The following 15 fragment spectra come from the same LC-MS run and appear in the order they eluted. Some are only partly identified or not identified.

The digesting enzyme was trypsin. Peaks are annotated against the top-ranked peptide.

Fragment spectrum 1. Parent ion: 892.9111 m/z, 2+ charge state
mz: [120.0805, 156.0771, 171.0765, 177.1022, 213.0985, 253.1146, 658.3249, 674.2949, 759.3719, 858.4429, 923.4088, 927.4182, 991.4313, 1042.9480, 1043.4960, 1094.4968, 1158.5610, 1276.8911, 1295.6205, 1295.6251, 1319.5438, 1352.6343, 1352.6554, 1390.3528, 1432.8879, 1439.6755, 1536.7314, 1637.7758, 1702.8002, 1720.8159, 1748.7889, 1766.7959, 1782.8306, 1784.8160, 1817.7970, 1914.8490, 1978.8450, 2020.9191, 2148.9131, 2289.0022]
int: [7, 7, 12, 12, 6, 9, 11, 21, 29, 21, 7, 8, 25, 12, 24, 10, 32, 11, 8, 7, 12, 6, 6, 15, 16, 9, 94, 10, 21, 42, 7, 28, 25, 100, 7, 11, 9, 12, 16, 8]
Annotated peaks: 1784.8160 p, 1536.7314 y15, 1158.5610 y11, 759.3719 y8, 858.4429 y9, 658.3249 y7, 1637.7758 y16, 1439.6755 y14, 1295.6251 y12, 1352.6554 y13
Match: M[+15.9949]TPSGHNWVTGQGSGPR (almost certain, 99%)

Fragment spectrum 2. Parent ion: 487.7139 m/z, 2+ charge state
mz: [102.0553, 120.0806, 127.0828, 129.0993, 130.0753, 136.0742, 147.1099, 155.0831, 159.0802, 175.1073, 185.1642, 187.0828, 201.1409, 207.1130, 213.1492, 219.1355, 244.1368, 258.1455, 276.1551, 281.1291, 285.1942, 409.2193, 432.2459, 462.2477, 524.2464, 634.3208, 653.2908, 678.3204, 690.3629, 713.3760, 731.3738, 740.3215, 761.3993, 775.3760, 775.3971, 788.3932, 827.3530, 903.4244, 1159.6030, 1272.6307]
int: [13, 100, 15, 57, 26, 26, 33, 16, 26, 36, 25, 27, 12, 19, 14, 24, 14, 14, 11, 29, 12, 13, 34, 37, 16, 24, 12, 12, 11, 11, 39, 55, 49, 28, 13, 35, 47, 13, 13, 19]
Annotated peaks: 120.0806 immonium F, 740.3215 y6, 827.3530 y7, 207.1130 a2, 524.2464 y4, 102.0553 immonium E, 409.2193 y3, 653.2908 y5
Match: FSSEDSFR (highly likely, 95%)

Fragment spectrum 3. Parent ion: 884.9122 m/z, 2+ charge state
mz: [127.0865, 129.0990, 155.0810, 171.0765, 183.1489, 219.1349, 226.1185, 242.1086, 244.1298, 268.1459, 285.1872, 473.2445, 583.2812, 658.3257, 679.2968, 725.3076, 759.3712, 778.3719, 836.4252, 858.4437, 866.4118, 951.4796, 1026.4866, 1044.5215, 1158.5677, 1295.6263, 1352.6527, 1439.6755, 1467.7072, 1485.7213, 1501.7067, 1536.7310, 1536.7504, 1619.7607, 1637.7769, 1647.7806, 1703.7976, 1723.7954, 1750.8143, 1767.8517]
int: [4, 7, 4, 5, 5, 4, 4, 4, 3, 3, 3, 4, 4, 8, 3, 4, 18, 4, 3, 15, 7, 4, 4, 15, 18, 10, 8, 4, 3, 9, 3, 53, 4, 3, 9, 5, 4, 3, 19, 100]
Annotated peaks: 1536.7310 y15, 759.3712 y8, 1158.5677 y11, 1044.5215 y10, 858.4437 y9, 1295.6263 y12, 1637.7769 y16, 658.3257 y7, 1352.6527 y13, 155.0810 int. GP, 473.2445 y5, 725.3076 b7, 127.0865 int. GP-CO, 1439.6755 y14, 1619.7607 y16-H2O, 679.2968 int. PSGHNW
Match: MTPSGHNWVTGQGSGPR (almost certain, 99%)

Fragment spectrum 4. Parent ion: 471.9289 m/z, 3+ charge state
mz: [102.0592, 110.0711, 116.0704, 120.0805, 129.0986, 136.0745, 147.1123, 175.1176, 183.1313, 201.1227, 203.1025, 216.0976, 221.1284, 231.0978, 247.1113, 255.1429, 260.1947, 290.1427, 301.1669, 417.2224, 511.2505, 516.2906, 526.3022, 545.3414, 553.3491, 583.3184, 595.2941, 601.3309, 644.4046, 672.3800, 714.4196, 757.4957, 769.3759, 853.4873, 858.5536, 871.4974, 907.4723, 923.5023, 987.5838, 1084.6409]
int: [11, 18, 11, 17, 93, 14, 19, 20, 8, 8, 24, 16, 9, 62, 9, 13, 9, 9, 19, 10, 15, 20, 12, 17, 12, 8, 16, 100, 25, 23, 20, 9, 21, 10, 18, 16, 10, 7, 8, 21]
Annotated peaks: 644.4046 y5, 1084.6409 y9, 147.1123 y1, 858.5536 y7, 545.3414 y4, 216.0976 b2, 757.4957 y6, 987.5838 y8
Match: TNNPETLVELRK (almost certain, 99%)

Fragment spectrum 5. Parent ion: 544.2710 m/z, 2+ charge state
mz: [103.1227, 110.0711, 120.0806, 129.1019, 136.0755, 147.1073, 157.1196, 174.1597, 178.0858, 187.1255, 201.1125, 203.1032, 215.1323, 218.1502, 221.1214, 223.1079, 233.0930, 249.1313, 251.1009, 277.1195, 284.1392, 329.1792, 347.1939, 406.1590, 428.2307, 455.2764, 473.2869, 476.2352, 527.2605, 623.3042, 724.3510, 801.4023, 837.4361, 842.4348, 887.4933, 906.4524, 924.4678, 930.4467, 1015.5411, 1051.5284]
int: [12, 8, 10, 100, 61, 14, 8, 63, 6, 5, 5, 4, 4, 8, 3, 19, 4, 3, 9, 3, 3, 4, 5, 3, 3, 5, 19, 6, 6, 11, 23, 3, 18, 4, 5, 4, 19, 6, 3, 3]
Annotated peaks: 129.1019 y1-H2O, 136.0755 immonium Y, 724.3510 y6, 924.4678 y8, 223.1079 a2, 837.4361 y7, 623.3042 y5, 120.0806 immonium F, 251.1009 b2, 218.1502 y2, 476.2352 y4, 347.1939 y3, 906.4524 y8-H2O, 329.1792 y3-H2O, 233.0930 b2-H2O, 406.1590 int. FEE
Match: YSLTFEEAK (almost certain, 99%)

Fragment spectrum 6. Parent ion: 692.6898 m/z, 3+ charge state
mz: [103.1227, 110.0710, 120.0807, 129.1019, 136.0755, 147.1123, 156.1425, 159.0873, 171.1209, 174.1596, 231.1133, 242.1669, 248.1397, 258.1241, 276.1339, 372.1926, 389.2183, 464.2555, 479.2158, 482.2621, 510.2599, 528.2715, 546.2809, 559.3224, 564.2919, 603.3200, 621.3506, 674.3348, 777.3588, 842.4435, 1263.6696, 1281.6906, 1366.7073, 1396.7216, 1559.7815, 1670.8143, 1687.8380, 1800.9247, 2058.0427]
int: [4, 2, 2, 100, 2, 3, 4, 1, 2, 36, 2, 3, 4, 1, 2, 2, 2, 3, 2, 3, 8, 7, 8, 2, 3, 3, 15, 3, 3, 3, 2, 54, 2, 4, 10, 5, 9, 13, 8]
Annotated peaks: 1281.6906 y12, 1800.9247 y16, 1559.7815 y14, 1687.8380 y15, 1670.8143 y15-NH3, 1396.7216 y13, 248.1397 a2, 777.3588 b6-H2O, 842.4435 y8, 1263.6696 y12-H2O, 120.0807 immonium F, 136.0755 immonium Y, 559.3224 y5, 389.2183 b3, 276.1339 b2, 372.1926 b3-NH3, 258.1241 b2-H2O
Match: QFLQYDPSVRPGEPTVSR (highly likely, 90%)

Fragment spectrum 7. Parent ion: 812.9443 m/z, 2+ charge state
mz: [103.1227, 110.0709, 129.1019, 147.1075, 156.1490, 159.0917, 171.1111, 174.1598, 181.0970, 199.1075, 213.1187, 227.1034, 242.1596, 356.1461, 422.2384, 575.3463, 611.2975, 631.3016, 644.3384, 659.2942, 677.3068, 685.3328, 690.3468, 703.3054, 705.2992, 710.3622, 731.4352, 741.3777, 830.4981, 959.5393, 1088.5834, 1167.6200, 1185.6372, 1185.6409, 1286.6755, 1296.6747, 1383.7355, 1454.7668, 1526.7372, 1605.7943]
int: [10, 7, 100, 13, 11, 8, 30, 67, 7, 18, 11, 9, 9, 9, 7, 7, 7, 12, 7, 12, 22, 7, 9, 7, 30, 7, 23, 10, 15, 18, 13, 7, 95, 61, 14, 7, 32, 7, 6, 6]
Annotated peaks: 129.1019 y1-H2O, 1185.6372 y11, 1383.7355 y13, 171.1111 b2, 731.4352 y7, 959.5393 y9, 830.4981 y8, 1286.6755 y12, 1088.5834 y10, 356.1461 int. PEE, 575.3463 y5, 1454.7668 y14, 1167.6200 y11-H2O, 422.2384 b5-H2O
Match: LGAPTPEEVGVVETVK (almost certain, 99%)

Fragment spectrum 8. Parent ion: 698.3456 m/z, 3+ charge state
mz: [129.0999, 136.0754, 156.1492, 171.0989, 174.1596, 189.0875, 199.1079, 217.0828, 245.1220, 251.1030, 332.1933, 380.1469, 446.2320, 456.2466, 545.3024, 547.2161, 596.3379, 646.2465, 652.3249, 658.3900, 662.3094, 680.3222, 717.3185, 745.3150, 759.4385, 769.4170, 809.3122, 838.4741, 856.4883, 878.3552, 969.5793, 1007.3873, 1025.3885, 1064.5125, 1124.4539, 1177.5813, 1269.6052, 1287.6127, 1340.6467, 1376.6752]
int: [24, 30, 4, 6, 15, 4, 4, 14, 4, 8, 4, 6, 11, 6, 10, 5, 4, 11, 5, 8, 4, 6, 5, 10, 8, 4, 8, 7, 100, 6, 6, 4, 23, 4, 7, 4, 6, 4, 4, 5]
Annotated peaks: 856.4883 y9, 136.0754 immonium Y, 1025.3885 b9, 217.0828 b2, 646.2465 int. PGTENM[+15.9949], 446.2320 y5, 545.3024 y6, 658.3900 y7, 759.4385 y8, 1124.4539 b10, 838.4741 y9-H2O, 380.1469 b3, 969.5793 y10, 878.3552 b8, 199.1079 int. PT, 1007.3873 b9-H2O, 596.3379 int. PTIVNA, 332.1933 y4, 189.0875 a2
Match: TDYPGTENM[+15.9949]VIPTIVNAGGK (almost certain, 99%)

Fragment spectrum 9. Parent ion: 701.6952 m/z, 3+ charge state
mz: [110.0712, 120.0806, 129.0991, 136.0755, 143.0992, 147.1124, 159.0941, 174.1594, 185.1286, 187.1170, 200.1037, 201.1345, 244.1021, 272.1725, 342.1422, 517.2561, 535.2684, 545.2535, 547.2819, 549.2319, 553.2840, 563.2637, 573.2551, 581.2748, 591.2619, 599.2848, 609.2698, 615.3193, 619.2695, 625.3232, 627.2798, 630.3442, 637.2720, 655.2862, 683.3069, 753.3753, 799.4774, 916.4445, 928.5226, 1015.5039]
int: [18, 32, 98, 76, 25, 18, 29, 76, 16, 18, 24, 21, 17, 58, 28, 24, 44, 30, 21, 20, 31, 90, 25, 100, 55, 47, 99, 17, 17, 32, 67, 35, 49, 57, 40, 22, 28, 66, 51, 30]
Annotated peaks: 581.2748 y9-NH3(2+), 136.0755 immonium Y, 916.4445 y7, 120.0806 immonium F, 625.3232 y5, 1015.5039 y8, 200.1037 b2, 753.3753 y6, 147.1124 y1
Match: AQALAVAVGSGYVYQTTFEK (highly likely, 90%)

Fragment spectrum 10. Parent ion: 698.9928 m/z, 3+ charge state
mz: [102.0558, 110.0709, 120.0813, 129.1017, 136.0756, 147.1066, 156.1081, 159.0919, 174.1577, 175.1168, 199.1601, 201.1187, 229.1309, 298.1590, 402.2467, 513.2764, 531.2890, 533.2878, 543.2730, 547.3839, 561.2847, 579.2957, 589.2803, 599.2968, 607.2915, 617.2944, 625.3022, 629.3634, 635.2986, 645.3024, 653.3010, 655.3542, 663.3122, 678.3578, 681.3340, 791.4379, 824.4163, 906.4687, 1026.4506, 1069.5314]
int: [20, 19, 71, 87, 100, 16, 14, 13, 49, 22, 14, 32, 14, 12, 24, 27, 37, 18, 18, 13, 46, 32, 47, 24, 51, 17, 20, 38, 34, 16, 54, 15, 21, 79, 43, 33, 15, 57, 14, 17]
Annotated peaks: 136.0756 immonium Y, 678.3578 y5, 120.0813 immonium F, 906.4687 y7, 531.2890 y4, 791.4379 y6, 513.2764 y4-H2O, 402.2467 y3, 175.1168 y1, 102.0558 immonium E, 1069.5314 y8, 1026.4506 b8
Match: YEKEFEEAYDLFEVQR (almost certain, 99%)

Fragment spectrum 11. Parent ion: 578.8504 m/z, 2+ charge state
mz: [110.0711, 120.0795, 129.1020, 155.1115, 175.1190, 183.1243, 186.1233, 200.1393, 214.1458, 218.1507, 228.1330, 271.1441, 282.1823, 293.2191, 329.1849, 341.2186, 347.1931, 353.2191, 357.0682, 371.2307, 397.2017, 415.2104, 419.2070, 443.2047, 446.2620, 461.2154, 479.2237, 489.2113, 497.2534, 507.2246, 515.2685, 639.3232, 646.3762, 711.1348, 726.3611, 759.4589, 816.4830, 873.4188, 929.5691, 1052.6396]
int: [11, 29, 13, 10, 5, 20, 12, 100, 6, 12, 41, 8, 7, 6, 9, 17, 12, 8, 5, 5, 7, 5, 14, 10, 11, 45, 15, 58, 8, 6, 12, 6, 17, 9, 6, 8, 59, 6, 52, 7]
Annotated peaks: 200.1393 a2, 816.4830 y8, 929.5691 y9, 228.1330 b2, 646.3762 y6, 341.2186 b3, 129.1020 y1-H2O, 347.1931 y3, 218.1507 y2, 446.2620 y4, 329.1849 y3-H2O, 759.4589 y7, 371.2307 y7-H2O(2+)
Match: NLLGLSLVEAK (almost certain, 99%)

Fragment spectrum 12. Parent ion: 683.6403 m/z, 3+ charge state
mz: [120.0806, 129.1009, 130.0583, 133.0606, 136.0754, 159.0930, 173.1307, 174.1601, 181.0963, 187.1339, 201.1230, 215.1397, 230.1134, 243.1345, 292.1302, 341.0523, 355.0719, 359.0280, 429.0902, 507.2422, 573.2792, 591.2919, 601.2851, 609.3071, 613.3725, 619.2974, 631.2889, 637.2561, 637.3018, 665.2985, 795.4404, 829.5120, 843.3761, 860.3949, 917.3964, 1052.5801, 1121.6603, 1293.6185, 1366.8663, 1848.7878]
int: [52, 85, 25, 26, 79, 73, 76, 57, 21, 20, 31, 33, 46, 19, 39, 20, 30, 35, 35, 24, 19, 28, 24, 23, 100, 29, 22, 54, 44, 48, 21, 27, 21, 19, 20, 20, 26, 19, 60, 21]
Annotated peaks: 129.1009 y1-H2O, 136.0754 immonium Y, 173.1307 a2, 120.0806 immonium F, 201.1230 b2, 1848.7878 y15, 917.3964 y7
Match: SLEDLDKEMADYFEESK (less likely, 35%)

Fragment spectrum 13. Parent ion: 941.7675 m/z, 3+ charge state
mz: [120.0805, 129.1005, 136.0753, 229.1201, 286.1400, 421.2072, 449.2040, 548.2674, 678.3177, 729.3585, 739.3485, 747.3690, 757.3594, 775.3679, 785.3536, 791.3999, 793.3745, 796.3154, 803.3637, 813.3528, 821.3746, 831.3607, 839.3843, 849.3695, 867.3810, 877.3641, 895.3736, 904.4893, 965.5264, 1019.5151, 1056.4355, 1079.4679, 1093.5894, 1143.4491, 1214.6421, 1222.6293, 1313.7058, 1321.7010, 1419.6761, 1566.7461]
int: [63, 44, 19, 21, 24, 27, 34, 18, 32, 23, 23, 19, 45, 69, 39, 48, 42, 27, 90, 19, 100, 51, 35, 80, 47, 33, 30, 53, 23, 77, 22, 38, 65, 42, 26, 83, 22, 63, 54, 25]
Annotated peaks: 1019.5151 b8, 775.3679 b13-NH3(2+), 120.0805 immonium F, 1419.6761 b12, 904.4893 b7, 791.3999 b6, 449.2040 int. SLM[+15.9949]T, 678.3177 b5, 1566.7461 b13, 136.0753 immonium Y
Match: RTEYQLLDIDDGFLSLM[+15.9949]TM[+15.9949]DGETK (more likely than not, 75%)

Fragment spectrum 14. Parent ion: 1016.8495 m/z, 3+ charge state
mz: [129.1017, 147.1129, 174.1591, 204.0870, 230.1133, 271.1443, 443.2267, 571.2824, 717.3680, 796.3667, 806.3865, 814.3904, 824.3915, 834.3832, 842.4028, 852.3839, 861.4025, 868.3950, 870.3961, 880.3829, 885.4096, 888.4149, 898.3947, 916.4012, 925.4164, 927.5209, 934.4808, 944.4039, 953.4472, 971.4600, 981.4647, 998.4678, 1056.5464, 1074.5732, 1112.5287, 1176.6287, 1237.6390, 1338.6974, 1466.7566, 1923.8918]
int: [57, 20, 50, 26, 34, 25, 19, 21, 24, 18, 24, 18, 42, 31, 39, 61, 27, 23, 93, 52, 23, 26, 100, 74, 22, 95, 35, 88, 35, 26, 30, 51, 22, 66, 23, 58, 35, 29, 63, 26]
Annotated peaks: 927.5209 y8, 1074.5732 y9, 1466.7566 y13, 129.1017 y1-H2O, 1237.6390 y10, 230.1133 b2, 1338.6974 y11, 717.3680 y6, 868.3950 b9-NH3, 1112.5287 b12, 885.4096 b9, 925.4164 b10-NH3, 571.2824 b5, 147.1129 y1, 443.2267 b4, 796.3667 b8-H2O
Match: QTNVQGGEAGGITQQIGATYFPIEAIEQK (highly likely, 90%)

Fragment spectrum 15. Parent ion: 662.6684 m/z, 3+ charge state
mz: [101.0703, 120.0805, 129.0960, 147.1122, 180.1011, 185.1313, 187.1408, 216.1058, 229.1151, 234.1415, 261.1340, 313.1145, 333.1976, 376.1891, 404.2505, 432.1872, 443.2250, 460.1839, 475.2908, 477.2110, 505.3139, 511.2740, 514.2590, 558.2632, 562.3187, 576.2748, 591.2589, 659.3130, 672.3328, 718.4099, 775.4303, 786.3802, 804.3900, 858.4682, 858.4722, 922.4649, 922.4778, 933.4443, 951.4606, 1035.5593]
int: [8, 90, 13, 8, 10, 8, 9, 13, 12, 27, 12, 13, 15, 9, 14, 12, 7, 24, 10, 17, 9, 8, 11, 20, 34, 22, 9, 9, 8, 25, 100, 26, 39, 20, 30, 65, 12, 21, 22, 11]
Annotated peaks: 775.4303 y9, 120.0805 immonium F, 922.4649 y10, 804.3900 b7, 562.3187 y6, 234.1415 y2, 786.3802 b7-H2O, 718.4099 y8, 460.1839 b4-NH3, 576.2748 b5, 951.4606 b8, 933.4443 b8-H2O, 858.4682 y10-CH4SO, 558.2632 b5-H2O, 477.2110 b4, 404.2505 y4, 313.1145 b3-NH3, 1035.5593 y11, 475.2908 y5, 376.1891 int. IDF, 672.3328 b6-NH3, 147.1122 y1, 101.0703 a1
Match: QSNFVIDFLM[+15.9949]GGVSAAVSK (almost certain, 99%)